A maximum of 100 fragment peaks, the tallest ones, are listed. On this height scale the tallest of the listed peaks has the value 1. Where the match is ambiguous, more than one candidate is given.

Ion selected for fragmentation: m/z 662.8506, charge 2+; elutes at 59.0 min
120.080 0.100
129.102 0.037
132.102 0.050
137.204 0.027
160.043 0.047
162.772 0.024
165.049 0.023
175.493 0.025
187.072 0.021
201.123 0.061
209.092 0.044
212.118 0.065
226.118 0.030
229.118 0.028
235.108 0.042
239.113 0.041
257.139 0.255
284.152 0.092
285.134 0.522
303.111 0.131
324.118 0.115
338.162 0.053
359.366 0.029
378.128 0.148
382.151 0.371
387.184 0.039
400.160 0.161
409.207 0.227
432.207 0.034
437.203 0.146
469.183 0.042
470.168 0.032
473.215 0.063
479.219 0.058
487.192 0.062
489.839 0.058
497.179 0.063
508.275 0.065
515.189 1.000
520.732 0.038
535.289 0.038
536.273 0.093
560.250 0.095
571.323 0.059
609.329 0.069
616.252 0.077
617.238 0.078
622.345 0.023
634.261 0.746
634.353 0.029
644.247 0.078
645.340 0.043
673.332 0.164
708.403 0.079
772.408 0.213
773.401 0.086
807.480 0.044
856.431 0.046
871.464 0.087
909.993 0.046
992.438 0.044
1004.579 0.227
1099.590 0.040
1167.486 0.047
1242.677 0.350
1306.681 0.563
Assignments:
- 303.111: y(2) +HM[Oxidation]
- 473.215: y(4) +GL
- 560.250: y(5) +S
- 673.332: y(6) +L
- 772.408: y(7) +V
- 871.464: y(8) +V
- 1099.590: y(10) +DL
- 226.118: b(2) +QP
- 239.113: y(2)-64
- 609.329: y(6)-64
- 708.403: y(7)-64
- 209.092: b(2)-17
- 324.118: b(3)-17
- 437.203: b(4)-17
- 535.289: b(5)-18
- 536.273: b(5)-17
- 634.353: b(6)-18
- 1004.579: b(10)-18
- 571.323: b(11)-18^2
Sequence: QPDLVVLSGLHM[Oxidation]
Estimated confidence: good, 95%
Other candidates: QPDLVVLSGLH[Oxidation]M [speculative, 5%]
Localization is not certain.
Elemental formula: C58H97N15O18S
Monoisotopic mass: 1323.6857 Da
Precursor mass error: +0.7 ppm
Share of listed intensity explained: 22%
Bond coverage: 7 of 11
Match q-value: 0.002
From protein: ADP-dependent glucokinase (ADPGK, Q9BRR6)
Precursor neutral mass: 1323.687 Da

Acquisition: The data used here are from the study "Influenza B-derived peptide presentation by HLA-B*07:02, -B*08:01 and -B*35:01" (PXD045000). The sample was sourced from Homo sapiens. Experimental condition: strain: C1R.B*07:02; material: B-lymphoblastoid cells; genotype: transfected with HLA-B*07:02; treatment: uninfected; extract: HLA class I peptides immunopurified with W6/32 antibody; fraction: pool 5. Keep in mind that nobody digested this sample with a protease before measuring it. MS/MS acquired on Q Exactive.